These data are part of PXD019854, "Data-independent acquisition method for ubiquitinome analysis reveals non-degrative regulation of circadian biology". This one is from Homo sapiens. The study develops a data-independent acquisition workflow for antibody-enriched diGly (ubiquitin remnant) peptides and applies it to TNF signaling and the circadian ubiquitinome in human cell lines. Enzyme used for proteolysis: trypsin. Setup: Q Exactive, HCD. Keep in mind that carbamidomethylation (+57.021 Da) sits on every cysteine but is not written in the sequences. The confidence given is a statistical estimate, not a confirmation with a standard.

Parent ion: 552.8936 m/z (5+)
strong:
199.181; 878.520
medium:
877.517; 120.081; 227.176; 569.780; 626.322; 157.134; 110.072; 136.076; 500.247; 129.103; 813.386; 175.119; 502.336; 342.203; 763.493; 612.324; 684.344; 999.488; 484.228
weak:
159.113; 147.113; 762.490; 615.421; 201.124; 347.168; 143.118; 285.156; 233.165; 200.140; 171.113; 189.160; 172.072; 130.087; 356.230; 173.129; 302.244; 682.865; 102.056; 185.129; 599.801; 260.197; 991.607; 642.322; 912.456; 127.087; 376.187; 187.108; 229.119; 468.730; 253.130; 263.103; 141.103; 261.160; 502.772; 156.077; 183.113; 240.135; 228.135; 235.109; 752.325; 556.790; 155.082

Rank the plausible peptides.
K(+114.04)AVADHLSSDLILGNISVESLHGDR, confident, 99%

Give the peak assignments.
[(569.780, "b10^2"), (626.322, "b11^2"), (110.072, "imm H"), (500.247, "y9^2"), (813.386, "y7"), (175.119, "y1"), (342.203, "int DLI"), (684.344, "y6"), (999.488, "y9"), (484.228, "y4"), (347.168, "y3"), (285.156, "int LGN"), (682.865, "b12^2"), (102.056, "imm E"), (642.322, "y12^2"), (912.456, "y8"), (556.790, "y10^2")]

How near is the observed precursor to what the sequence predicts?
Using the theoretical m/z of 552.8913, one obtains an error of +4.1 ppm.